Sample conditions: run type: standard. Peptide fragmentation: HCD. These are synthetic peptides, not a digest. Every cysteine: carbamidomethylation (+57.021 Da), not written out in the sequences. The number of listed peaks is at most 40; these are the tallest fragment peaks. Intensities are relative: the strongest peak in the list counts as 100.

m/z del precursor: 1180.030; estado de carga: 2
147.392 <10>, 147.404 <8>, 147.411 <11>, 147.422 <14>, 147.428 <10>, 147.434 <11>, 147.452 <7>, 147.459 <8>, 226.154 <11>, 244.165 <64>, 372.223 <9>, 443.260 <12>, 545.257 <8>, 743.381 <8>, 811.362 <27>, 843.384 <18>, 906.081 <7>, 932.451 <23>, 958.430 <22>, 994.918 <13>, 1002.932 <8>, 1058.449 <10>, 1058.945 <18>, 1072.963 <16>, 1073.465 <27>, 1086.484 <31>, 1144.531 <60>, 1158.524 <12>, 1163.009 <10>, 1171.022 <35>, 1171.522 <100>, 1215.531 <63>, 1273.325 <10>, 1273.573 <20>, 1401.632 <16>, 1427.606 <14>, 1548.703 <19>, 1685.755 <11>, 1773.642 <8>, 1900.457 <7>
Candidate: TLSNEEHFQEPDCSLEAQPK
Confidence: 99%
Also possible: nothing close
Chemical formula: C99H151N27O38S
Theoretical neutral mass: 2358.0434 Da
Backbone bonds with an ion: 11 of 19
Precursor neutral mass: 2358.045 Da
Order not fixed by the main ion series: T1-L2, S3-E5, P11-D12, C13-E16, P19-K20
Peak assignments: 226.154 (y2-H2O); 244.165 (y2); 372.223 (y3); 443.260 (y4); 545.257 (b5); 811.362 (b7); 843.384 (y14²⁺); 932.451 (y8); 958.430 (b8); 1058.449 (b18²⁺); 1058.945 (b18²⁺ 13C); 1072.963 (y18²⁺); 1073.465 (y18²⁺ 13C); 1086.484 (b9); 1144.531 (y10); 1171.022 (prec-H2O²⁺); 1171.522 (prec-NH3²⁺); 1215.531 (b10); 1273.573 (y11); 1401.632 (y12); 1427.606 (b12); 1548.703 (y13); 1685.755 (y14)